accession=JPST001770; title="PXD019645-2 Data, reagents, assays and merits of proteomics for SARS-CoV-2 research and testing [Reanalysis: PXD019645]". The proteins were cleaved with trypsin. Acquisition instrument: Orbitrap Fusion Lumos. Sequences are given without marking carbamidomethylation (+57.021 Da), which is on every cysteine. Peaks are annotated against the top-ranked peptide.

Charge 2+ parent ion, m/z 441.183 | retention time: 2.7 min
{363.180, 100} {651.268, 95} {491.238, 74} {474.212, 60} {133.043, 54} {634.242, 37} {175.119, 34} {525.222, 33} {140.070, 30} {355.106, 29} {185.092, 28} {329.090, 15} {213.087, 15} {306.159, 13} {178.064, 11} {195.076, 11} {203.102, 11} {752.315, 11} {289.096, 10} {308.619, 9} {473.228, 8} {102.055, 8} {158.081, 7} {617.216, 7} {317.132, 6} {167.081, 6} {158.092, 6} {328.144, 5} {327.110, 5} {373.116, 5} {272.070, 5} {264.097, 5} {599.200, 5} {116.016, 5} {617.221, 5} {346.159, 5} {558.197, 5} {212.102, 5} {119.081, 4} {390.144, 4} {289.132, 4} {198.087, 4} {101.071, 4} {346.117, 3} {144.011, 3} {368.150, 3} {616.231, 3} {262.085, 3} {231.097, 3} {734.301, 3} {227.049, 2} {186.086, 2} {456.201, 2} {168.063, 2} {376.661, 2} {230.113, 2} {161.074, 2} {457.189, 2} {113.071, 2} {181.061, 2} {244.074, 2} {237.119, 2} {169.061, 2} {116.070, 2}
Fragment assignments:
* 175.119 = y(1)
* 306.159 = y(2)
* 363.180 = y(3)
* 491.238 = y(4)
* 651.268 = y(5)
* 752.315 = y(6)
* 376.661 = y(6)^2+
* 231.097 = b(2)
* 158.092 = y(1)-NH3
* 289.132 = y(2)-NH3
* 473.228 = y(4)-H2O
* 474.212 = y(4)-NH3
* 634.242 = y(5)-NH3
* 734.301 = y(6)-H2O
* 368.150 = y(6)-NH3^2+
* 213.087 = b(2)-H2O
* 373.116 = b(3)-H2O
* 558.197 = b(5)-H2O
* 102.055 = a(1)
* 203.102 = a(2)
* 186.086 = int QG
* 244.074 = int TC-H2O
* 262.085 = int TC
* 289.096 = int CQ
* 346.117 = int CQG
* 390.144 = int TCQ
* 101.071 = Imm-Q
* 133.043 = Imm-C(cam)
Leading candidate: ETCQGMR
Chance of being right: 99%
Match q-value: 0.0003; Precursor neutral mass: 880.351 Da; Order taken from the database: none